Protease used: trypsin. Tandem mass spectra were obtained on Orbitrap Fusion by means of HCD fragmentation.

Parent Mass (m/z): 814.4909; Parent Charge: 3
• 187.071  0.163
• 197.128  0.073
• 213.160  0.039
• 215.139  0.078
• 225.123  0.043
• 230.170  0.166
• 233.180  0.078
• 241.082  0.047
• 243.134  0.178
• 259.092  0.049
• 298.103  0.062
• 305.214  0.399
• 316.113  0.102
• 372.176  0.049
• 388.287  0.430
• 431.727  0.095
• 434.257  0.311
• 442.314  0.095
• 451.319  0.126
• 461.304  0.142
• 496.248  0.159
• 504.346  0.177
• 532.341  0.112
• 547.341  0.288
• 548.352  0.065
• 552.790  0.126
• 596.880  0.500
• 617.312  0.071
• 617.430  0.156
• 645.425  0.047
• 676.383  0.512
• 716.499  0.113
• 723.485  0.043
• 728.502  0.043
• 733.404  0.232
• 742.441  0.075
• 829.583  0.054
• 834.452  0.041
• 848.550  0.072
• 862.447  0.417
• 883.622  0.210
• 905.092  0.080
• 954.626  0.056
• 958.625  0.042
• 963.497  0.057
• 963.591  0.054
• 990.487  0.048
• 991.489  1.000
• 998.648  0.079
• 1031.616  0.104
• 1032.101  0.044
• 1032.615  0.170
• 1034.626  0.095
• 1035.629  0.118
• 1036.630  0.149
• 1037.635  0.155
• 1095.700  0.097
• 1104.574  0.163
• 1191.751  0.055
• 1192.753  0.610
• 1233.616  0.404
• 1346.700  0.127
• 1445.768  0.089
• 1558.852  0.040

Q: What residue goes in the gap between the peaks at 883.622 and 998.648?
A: The difference is 115.026, which corresponds to aspartate (D), residue mass 115.027.

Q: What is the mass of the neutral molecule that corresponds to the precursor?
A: 2440.451 Da; that is (m/z − 1.00728) times 3.

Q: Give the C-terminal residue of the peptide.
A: K = lysine.

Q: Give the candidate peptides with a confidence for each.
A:
- [TMTpro]-ELEANVLTTAPDK[TMTpro]K[TMTpro] (probable)

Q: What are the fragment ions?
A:
cleaved tag	305.214
b1	434.257
y2 2+	442.314
y1	451.319
b2	547.341
y4 2+	548.352
b3	676.383
y2	883.622
y3	998.648
y4	1095.700

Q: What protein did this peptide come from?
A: Structural maintenance of chromosomes protein (Smc4, A0A8I5ZMN6), residues 839 to 852 (shared; other genes: 1).

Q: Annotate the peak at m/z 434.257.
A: Peak m/z 434.257 -> b1: the first residue (E), charge 1+.

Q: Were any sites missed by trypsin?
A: The peptide has 1, after K13.